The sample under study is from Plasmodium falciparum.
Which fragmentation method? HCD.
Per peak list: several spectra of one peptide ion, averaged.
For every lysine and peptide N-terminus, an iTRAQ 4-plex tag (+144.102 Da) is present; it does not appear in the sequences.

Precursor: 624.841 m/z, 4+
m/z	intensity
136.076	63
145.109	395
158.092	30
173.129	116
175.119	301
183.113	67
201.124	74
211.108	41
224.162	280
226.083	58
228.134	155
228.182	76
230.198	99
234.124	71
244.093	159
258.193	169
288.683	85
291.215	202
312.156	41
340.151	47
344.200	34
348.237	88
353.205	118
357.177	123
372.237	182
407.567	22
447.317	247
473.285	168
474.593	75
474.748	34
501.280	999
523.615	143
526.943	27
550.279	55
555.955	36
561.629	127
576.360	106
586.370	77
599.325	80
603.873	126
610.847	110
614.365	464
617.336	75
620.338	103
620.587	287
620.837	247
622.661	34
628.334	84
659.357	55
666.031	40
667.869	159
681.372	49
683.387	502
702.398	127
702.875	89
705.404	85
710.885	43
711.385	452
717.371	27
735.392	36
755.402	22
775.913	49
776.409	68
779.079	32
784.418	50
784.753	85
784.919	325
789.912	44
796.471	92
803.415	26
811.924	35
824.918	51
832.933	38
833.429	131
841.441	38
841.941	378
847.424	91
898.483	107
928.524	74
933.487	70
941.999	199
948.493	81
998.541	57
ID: LNELSLNFSNKNEEEKR
Match probability: 99%
Modified residues: only the fixed ones
Formula: C99[13C]9H178N29[15N]3O35
Bonds covered: 15 of 16
Protein: T-complex protein 1 subunit eta (MAL3P3.6, O77323)
Residues: 138-154
Explained peaks:
  145.109 tag ion
  158.092 y1-NH3
  173.129 internal-LS-CO
  175.119 y1
  183.113 internal-LS-H2O
  201.124 internal-LS
  224.162 y2++
  226.083 internal-NE-H2O
  228.134 internal-LN
  230.198 a1
  244.093 internal-NE
  258.193 b1
  288.683 y3++
  344.200 y4-H2O++
  353.205 y4++
  357.177 internal-NEL
  372.237 b2
  407.567 y7+++
  447.317 y2
  473.285 a3
  474.593 y9+++
  474.748 y6++
  501.280 b3
  523.615 y10+++
  561.629 y11+++
  576.360 y3
  586.370 a4
  599.325 y12+++
  610.847 y7++
  614.365 b4
  620.338 precursor-H2O++++
  620.587 precursor-NH3++++
  620.837 precursor-NH3++++ isotope
  628.334 y13+++
  659.357 y8-NH3++
  666.031 y14+++
  667.869 y8++
  683.387 b5-H2O
  702.875 y9-NH3++
  705.404 y4
  711.385 y9++
  775.913 y10-H2O++
  776.409 y10-NH3++
  784.919 y10++
  796.471 b6-H2O
  832.933 y11-H2O++
  833.429 y11-NH3++
  841.941 y11++
  898.483 y12++
  928.524 b7
  933.487 y13-NH3++
  941.999 y13++
  948.493 y6
  998.541 y14++